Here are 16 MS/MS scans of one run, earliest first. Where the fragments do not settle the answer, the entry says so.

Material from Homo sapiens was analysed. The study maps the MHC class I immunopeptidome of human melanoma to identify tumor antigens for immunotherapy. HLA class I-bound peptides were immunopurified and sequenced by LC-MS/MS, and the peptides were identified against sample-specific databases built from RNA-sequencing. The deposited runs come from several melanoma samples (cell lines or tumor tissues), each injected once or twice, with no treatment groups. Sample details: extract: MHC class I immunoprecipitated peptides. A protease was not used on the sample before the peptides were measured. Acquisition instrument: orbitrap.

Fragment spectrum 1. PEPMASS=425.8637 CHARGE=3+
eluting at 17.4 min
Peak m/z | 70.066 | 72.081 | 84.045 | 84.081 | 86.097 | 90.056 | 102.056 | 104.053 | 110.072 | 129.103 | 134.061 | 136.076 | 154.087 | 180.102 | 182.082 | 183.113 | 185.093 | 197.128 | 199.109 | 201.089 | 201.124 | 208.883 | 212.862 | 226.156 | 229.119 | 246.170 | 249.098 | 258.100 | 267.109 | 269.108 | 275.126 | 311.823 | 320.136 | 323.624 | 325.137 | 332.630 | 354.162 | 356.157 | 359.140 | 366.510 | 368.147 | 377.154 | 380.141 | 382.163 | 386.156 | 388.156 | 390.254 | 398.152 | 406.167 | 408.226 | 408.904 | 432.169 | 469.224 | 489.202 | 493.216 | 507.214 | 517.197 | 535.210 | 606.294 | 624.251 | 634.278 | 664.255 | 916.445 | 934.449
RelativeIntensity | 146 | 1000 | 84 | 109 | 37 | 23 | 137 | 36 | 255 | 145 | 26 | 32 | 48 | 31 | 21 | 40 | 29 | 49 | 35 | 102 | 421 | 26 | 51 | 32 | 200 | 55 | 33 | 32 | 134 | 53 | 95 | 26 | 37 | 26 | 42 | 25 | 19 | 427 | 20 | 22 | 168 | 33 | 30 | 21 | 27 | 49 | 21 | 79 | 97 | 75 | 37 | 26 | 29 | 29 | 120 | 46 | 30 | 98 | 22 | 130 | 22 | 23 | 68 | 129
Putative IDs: no confident match

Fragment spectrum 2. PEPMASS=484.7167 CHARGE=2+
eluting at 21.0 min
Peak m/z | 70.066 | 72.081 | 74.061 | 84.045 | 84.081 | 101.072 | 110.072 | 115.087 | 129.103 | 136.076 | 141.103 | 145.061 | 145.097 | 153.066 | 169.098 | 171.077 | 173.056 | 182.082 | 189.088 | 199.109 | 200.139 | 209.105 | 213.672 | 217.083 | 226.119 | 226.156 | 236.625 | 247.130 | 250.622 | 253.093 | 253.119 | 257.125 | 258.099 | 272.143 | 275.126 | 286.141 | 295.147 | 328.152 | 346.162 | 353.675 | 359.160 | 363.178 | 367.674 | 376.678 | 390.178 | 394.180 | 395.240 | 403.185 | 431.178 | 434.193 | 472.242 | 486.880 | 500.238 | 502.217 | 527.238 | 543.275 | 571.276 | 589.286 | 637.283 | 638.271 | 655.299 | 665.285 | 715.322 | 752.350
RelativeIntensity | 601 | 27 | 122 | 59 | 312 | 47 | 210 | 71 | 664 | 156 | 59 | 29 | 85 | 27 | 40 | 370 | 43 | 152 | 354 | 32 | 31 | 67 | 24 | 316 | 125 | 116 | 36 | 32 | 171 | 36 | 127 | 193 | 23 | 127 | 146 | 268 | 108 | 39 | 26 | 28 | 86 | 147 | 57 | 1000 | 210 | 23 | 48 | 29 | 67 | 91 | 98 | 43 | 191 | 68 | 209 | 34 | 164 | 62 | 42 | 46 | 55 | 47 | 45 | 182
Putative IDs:
  TDPQHHAY, probability 99%
Fragment assignments: y1 (182.082) | y2 (253.119) | y3 (390.178) | y4 (527.238) | y5 (655.299) | y5++ (328.152) | y6 (752.350) | y6++ (376.678) | y7++ (434.193) | b2 (217.083) | b7++ (394.180) | y5-NH3 (638.271) | a1 (74.061) | a2 (189.088) | a3 (286.141) | int HA (209.105) | int PQ (226.119) | int HH-CO (247.130) | int HH (275.126) | int HHA (346.162) | int PQH (363.178) | int QHH (403.185) | int PQHH (500.238) | int PQHHA (571.276) | Imm-P (70.066) | Imm-Q-NH3 (84.045) | Imm-Q (101.072) | Imm-H (110.072) | Imm-Y (136.076)

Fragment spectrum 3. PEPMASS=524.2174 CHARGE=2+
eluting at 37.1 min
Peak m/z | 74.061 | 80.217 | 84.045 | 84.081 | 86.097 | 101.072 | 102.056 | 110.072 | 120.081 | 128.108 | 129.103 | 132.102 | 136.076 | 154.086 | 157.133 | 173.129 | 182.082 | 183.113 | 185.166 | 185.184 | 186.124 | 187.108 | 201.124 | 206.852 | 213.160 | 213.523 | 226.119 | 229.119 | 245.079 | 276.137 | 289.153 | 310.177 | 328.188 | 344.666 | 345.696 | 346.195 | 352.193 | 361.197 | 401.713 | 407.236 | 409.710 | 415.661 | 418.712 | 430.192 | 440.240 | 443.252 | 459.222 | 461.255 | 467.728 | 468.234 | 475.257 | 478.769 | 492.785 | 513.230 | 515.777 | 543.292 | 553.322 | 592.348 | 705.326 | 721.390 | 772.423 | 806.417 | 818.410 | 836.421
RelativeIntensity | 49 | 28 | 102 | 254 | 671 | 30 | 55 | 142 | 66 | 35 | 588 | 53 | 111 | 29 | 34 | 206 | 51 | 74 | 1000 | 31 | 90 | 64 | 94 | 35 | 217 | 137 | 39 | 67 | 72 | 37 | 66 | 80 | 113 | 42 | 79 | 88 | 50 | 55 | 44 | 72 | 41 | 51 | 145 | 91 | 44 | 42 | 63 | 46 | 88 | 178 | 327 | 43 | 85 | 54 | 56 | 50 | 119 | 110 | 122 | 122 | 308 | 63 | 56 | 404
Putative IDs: none found

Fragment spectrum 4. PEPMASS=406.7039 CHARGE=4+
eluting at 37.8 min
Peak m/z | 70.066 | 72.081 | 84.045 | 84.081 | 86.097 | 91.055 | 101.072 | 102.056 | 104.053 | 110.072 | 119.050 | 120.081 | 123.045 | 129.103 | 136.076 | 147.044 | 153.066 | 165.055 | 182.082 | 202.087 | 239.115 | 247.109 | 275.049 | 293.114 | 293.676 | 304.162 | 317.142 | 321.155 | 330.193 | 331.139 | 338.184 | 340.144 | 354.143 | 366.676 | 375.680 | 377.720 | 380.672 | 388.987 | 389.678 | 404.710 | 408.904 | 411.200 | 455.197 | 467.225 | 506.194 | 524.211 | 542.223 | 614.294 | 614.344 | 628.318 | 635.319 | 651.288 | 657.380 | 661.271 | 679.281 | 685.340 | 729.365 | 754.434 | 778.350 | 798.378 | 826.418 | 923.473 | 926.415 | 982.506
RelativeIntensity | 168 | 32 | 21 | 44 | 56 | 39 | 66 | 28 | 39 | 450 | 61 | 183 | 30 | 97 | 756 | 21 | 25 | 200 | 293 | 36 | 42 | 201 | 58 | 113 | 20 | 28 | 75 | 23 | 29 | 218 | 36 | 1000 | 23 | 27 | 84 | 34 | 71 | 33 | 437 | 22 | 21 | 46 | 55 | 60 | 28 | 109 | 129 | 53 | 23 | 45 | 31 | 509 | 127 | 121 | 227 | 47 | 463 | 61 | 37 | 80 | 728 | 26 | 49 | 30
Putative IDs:
  PTARREDPSFERY, probability 98%
Fragment assignments: y1 (182.082) | y2 (338.184) | y3 (467.225) | y4 (614.294) | y6 (798.378) | b7 (826.418) | b8 (923.473) | y2-NH3 (321.155) | b7-H2O++ (404.710) | Imm-P (70.066) | Imm-E-H2O (84.045) | Imm-E (102.056) | Imm-F (120.081) | Imm-Y (136.076)

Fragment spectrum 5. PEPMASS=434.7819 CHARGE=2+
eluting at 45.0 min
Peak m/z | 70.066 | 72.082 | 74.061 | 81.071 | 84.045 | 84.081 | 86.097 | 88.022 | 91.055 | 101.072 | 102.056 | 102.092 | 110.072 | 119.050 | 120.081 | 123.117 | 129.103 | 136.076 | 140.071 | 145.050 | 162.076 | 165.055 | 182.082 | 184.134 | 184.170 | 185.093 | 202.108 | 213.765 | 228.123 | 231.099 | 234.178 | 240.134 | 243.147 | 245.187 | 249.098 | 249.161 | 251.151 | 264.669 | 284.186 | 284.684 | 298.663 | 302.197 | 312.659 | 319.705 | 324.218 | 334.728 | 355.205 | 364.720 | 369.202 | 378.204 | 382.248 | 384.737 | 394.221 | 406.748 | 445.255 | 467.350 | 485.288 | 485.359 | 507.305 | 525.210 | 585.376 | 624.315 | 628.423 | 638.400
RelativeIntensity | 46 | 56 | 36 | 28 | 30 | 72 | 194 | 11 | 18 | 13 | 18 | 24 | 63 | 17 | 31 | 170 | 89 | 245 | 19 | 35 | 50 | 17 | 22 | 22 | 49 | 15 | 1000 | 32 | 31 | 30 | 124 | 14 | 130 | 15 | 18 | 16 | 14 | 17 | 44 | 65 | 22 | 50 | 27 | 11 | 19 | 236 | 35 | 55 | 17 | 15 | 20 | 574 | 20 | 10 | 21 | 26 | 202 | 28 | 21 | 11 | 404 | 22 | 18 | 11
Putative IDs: none found

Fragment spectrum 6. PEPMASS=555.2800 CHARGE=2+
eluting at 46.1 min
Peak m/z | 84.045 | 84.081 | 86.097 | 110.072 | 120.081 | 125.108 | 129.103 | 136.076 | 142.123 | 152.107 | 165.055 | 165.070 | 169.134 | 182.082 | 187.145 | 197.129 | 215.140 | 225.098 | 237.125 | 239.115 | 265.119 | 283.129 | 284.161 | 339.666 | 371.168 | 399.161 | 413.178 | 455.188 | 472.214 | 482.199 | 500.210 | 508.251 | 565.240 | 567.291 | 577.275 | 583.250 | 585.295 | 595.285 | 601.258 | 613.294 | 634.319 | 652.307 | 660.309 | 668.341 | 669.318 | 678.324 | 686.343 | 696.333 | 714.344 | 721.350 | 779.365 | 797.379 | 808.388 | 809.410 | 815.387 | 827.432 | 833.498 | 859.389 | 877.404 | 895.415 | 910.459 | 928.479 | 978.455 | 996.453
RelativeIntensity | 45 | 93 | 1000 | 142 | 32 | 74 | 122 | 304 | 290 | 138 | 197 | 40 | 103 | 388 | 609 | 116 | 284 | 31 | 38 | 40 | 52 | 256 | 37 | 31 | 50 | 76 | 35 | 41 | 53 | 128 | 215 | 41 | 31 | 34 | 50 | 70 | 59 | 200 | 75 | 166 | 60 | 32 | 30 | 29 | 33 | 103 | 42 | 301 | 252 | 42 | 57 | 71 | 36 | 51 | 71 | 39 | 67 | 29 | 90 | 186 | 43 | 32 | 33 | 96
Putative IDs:
  LTSSSHTLTY, probability 99%
Fragment assignments: y1 (182.082) | y2 (283.129) | y5 (634.319) | y6 (721.350) | y7 (808.388) | y8 (895.415) | y9 (996.453) | b2 (215.140) | b6 (613.294) | b7 (714.344) | b8 (827.432) | b9 (928.479) | y2-H2O (265.119) | y8-H2O (877.404) | y9-H2O (978.455) | b2-H2O (197.129) | b3-H2O (284.161) | b6-H2O (595.285) | b7-H2O (696.333) | b8-H2O (809.410) | b9-H2O (910.459) | a2 (187.145) | a7 (686.343) | int SH (225.098) | int HT (239.115) | int SSSH (399.161) | int SSHT (413.178) | Imm-L/I (86.097) | Imm-H (110.072) | Imm-Y (136.076)

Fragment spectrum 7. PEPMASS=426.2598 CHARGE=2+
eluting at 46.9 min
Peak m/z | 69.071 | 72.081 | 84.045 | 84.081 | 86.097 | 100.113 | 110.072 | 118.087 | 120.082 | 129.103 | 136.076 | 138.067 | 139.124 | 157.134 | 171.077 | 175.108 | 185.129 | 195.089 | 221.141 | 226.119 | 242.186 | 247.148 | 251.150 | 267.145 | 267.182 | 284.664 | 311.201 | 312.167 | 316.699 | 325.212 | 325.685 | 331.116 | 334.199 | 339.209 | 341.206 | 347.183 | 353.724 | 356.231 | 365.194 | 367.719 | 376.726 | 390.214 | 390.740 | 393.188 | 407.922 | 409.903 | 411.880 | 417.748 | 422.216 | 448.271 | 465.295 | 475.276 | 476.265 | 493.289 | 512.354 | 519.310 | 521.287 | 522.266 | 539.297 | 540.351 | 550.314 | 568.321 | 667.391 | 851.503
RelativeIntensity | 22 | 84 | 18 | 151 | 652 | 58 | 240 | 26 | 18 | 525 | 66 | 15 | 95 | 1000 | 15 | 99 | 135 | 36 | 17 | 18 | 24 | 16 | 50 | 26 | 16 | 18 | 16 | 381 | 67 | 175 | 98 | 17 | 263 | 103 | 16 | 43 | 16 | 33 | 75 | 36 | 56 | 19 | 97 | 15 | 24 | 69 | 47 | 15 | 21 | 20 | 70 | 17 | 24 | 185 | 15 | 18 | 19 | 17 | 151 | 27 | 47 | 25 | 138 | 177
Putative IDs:
  AIKNIHGV, probability 90%
Fragment assignments: y1 (118.087) | y2 (175.108) | y3 (312.167) | y5 (539.297) | y6 (667.391) | y6++ (334.199) | y7++ (390.740) | b2 (185.129) | b5 (540.351) | b6++ (339.209) | b7++ (367.719) | y5-NH3 (522.266) | y6-NH3++ (325.685) | a2 (157.134) | a5 (512.354) | parent-NH3++ (417.748) | int HG (195.089) | int IK (242.186) | int IH (251.150) | int IKN (356.231) | int NIH (365.194) | int NIHG (422.216) | int KNIH (493.289) | Imm-V (72.081) | Imm-K-NH3 (84.081) | Imm-L/I (86.097) | Imm-H (110.072)

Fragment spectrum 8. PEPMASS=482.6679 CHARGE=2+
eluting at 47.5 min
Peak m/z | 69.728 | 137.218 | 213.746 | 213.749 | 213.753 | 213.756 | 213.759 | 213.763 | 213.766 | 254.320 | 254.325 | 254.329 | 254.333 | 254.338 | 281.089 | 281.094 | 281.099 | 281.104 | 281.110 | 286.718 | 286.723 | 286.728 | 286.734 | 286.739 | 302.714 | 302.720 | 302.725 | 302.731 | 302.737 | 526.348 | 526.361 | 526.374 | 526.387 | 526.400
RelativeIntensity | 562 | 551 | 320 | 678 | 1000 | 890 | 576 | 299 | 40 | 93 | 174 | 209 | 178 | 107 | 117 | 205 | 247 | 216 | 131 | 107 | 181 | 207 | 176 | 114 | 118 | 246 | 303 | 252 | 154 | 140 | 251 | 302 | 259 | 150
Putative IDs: no confident match

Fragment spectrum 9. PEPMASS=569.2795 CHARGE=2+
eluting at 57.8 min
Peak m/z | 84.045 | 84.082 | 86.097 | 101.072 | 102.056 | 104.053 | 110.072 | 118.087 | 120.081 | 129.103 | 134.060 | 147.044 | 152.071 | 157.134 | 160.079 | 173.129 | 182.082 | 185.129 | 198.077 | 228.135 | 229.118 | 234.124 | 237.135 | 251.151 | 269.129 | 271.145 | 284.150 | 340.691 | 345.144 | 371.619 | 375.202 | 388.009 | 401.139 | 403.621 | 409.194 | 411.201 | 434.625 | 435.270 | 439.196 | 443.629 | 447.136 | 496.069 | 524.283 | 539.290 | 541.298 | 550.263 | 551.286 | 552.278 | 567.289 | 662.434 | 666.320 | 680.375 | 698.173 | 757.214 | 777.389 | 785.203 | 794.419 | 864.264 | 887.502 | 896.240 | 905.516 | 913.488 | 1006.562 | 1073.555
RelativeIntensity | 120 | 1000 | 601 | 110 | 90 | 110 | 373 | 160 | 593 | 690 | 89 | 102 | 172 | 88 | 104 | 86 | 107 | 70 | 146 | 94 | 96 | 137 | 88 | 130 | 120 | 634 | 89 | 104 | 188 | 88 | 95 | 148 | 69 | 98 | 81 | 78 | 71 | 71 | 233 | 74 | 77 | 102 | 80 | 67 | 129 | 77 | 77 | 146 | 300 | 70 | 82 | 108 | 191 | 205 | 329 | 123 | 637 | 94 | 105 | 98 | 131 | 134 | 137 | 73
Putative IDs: no reliable match

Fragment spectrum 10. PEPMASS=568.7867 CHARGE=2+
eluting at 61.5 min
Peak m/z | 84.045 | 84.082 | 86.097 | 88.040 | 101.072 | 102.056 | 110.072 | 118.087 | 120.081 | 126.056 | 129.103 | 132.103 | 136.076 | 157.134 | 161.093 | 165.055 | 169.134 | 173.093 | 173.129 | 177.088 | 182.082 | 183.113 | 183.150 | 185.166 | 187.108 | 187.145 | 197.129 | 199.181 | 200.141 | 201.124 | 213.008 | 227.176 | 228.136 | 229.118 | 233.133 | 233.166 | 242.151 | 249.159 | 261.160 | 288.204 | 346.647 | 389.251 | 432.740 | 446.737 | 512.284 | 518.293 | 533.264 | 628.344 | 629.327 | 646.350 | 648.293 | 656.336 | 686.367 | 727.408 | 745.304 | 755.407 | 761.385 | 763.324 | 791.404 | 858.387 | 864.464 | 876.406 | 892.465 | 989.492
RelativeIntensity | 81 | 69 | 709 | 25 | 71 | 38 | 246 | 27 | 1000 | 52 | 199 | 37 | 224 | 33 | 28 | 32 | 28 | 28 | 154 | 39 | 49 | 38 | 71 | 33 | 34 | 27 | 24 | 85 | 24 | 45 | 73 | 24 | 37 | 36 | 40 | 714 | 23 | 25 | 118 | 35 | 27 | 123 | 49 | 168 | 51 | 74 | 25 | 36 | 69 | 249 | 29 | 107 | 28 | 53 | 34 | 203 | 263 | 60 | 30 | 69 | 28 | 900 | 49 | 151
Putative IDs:
  FLDDQETRL, probability 99%
Fragment assignments: y1 (132.103) | y2 (288.204) | y3 (389.251) | y4 (518.293) | y5 (646.350) | y6 (761.385) | y7 (876.406) | y8 (989.492) | b2 (261.160) | y5-H2O (628.344) | y5-NH3 (629.327) | y7-H2O (858.387) | a2 (233.166) | int LD-CO (201.124) | int LD (229.118) | Imm-E-H2O (84.045) | Imm-L/I (86.097) | Imm-D (88.040) | Imm-Q (101.072) | Imm-E (102.056) | Imm-F (120.081)

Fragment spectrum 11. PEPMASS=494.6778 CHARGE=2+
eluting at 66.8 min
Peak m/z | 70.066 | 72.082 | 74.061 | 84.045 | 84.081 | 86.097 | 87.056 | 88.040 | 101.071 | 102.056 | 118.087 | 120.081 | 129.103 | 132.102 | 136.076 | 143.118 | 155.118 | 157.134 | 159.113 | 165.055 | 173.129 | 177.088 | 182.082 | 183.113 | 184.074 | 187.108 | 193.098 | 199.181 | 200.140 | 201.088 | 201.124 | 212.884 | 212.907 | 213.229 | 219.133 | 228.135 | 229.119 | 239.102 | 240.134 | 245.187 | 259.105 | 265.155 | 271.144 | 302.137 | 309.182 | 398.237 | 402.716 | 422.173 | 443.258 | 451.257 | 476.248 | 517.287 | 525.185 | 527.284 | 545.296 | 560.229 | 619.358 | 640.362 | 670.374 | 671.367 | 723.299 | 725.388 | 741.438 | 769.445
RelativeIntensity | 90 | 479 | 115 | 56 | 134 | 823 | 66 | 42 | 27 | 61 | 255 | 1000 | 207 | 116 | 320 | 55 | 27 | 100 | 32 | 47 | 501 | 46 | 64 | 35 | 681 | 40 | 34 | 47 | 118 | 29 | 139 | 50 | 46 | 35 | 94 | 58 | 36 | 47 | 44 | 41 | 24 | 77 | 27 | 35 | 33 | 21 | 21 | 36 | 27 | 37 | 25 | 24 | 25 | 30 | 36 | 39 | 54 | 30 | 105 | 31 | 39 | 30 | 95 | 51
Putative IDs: no confident match

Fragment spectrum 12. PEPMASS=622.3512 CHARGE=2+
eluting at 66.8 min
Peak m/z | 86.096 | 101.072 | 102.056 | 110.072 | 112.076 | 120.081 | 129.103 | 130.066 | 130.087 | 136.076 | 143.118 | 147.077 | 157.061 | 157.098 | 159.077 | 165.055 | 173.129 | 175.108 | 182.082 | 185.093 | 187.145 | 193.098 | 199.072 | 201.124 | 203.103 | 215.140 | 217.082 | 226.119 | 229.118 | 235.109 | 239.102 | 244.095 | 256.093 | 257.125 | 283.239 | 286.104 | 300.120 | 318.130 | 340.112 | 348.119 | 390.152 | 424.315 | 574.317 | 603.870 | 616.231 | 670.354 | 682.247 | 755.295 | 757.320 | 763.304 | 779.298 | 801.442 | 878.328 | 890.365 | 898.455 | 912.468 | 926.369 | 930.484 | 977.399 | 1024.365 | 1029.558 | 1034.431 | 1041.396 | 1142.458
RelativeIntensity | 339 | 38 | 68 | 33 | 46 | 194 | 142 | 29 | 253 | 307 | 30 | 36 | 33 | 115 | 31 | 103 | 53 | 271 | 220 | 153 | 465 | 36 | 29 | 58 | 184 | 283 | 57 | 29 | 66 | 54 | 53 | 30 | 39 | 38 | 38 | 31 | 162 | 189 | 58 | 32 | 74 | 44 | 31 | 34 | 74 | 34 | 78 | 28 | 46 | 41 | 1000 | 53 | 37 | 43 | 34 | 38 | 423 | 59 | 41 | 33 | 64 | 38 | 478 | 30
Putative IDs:
  TLVELNKANEL, probability 60%
  another sequence or form, probability 40%
Fragment assignments: y5 (574.317) | y7 (801.442) | y8 (930.484) | y9 (1029.558) | b2 (215.140) | y6-H2O (670.354) | y8-H2O (912.468) | a2 (187.145) | Imm-L/I (86.096) | Imm-E (102.056)

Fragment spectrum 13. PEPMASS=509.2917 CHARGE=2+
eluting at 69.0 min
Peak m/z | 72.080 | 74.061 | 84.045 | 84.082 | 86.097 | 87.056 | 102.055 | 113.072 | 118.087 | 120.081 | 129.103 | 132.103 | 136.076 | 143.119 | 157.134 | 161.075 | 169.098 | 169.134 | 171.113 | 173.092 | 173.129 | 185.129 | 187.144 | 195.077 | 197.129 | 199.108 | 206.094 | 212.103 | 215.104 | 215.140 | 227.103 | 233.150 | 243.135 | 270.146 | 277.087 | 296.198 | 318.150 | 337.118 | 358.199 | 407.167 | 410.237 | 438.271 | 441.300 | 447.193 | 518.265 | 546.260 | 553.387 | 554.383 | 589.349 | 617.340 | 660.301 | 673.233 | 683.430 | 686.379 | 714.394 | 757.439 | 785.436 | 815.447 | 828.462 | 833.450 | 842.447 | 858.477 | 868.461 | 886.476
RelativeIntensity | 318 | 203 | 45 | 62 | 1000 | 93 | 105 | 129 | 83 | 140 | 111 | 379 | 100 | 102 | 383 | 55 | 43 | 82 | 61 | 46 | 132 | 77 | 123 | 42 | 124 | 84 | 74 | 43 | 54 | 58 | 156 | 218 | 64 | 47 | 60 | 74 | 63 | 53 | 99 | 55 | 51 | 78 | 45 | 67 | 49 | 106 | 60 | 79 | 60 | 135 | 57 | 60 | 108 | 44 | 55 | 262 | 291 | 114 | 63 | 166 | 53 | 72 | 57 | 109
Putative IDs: no reliable match

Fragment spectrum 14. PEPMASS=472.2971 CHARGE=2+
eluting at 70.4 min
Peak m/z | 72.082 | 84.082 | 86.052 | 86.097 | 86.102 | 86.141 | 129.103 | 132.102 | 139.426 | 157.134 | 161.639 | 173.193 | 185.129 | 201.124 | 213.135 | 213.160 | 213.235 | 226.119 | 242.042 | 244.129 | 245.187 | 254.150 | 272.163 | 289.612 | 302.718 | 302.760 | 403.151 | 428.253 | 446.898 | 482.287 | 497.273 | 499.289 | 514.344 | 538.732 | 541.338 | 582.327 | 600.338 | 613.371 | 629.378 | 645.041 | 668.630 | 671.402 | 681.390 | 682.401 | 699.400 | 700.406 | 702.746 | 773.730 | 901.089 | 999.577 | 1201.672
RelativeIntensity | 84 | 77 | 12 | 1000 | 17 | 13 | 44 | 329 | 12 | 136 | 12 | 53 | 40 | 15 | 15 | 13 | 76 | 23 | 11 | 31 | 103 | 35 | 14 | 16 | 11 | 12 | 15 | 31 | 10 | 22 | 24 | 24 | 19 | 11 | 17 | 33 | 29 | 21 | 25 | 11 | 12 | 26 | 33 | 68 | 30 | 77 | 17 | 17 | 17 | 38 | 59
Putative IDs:
  ALDKATVLL, probability 95%
Fragment assignments: y1 (132.102) | y2 (245.187) | b2 (185.129) | b4 (428.253) | b5 (499.289) | b6 (600.338) | b7 (699.400) | b6-H2O (582.327) | b7-H2O (681.390) | a2 (157.134) | a3 (272.163) | int TV (201.124) | int VL (213.160) | int DK (244.129) | Imm-V (72.082) | Imm-K-NH3 (84.082) | Imm-L/I (86.097)

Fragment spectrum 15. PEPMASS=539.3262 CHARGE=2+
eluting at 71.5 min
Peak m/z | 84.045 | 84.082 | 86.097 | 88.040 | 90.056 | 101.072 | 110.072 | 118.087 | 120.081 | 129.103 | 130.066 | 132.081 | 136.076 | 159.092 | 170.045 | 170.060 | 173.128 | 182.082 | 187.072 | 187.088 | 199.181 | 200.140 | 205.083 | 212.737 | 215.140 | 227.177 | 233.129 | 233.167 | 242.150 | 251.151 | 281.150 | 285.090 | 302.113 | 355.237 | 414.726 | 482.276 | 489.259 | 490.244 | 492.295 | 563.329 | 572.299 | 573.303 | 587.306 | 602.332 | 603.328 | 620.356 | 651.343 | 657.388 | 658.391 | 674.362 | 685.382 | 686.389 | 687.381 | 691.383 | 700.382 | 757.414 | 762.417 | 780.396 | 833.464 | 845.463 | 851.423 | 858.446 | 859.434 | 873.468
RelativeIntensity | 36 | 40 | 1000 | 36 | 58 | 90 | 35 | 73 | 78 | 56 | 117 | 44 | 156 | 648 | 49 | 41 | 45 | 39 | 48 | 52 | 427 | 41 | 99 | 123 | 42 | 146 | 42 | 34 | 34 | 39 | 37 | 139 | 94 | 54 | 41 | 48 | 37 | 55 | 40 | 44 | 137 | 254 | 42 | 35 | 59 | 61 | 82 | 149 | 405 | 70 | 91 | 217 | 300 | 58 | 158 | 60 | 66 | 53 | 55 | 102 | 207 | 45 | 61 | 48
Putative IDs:
  ILQHQAALLA, probability 85%
  another sequence or form, probability 15%
Fragment assignments: y1 (90.056) | b2 (227.177) | b3 (355.237) | b4 (492.295) | b5 (620.356) | b6 (691.383) | b7 (762.417) | b5-NH3 (603.328) | b6-NH3 (674.362) | a2 (199.181) | Imm-Q-NH3 (84.045) | Imm-L/I (86.097) | Imm-Q (101.072) | Imm-H (110.072)

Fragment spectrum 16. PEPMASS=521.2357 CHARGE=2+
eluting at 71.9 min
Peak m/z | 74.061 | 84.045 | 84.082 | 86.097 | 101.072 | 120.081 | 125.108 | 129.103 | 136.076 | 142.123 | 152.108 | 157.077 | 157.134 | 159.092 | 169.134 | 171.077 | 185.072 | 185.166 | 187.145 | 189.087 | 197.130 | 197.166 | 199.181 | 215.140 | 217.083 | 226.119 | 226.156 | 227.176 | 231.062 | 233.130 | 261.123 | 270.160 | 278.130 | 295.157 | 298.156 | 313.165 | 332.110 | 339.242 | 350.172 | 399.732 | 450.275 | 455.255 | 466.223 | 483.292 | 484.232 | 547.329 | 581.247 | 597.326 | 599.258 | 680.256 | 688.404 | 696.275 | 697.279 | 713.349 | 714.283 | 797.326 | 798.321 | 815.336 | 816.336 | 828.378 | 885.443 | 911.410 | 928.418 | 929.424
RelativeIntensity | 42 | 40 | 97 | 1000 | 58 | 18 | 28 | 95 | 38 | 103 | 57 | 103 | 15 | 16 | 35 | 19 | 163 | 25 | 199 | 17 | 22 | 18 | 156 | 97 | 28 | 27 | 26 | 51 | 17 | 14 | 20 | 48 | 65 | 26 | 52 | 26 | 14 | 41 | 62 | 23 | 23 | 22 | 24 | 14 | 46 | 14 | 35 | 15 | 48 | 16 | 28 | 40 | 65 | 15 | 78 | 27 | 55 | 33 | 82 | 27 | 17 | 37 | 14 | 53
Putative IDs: unknown